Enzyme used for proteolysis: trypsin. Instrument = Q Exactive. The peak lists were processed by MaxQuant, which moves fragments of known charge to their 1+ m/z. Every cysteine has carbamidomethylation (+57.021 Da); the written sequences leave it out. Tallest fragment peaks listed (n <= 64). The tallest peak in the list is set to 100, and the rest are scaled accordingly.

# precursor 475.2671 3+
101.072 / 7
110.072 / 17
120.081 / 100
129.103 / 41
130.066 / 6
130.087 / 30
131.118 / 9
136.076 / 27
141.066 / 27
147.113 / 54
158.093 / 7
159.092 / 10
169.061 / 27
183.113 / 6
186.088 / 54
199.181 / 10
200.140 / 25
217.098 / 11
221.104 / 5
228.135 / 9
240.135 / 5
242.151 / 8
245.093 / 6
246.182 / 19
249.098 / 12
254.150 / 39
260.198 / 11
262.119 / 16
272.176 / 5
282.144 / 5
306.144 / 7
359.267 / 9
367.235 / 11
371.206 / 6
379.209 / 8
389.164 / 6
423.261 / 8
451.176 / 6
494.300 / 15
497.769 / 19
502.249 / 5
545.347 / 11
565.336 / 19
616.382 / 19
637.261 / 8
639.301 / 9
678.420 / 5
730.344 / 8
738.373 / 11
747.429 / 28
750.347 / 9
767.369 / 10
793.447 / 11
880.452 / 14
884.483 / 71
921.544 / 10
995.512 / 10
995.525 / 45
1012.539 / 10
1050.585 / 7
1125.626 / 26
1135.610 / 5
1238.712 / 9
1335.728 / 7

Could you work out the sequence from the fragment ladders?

From precursor m/z 475.2671 and charge 3+, the neutral mass comes to 1422.779 Da.

Take water plus a proton (19.018) as the start and read the y series from the C-terminus:
y1 147.113: +128.095 = K
y2 246.182: +99.069 = V
y3 359.267: +113.085 = L/I
y4 545.347: +186.080 = W
y5 616.382: +71.035 = A
y6 747.429: +131.047 = M
y7 884.483: +137.054 = H
y8 1012.539: +128.056 = Q
y9 1125.626: +113.087 = L/I
y10 1238.712: +113.086 = L/I
The whole peptide (MH+) lies 185.07 above the last y ion, matching a gap that could be A + N, or G + Q

Partial sequence: [gap 185.07]LLQHMAWLVK. Leu and Ile weigh the same, so both are written L.

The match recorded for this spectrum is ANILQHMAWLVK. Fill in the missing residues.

- AN: calculated 185.080, observed 185.07
The whole peptide comes to 1422.781 Da, against 1422.779 measured.

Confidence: secure, 99%
Peaks accounted for: 884.48: y7 | 186.09: b2 | 147.11: y1 | 129.10: y1-H2O | 130.09: y1-NH3 | 747.43: y6 | 169.06: b2-NH3 | 1125.63: y9 | 246.18: y2 | 616.38: y5 | 110.07: imm(H) | 545.35: y4 | 1012.54: y8 | 995.51: y8-NH3 | 159.09: imm(W) | 1238.71: y10 | 359.27: y3 | 379.21: int LQH | 158.09: a2 | 1335.73: y11-NH3 | 101.07: imm(Q) | 371.21: int AWL | 389.16: int MAW | 282.14: b3-NH3 | 502.25: int MAWL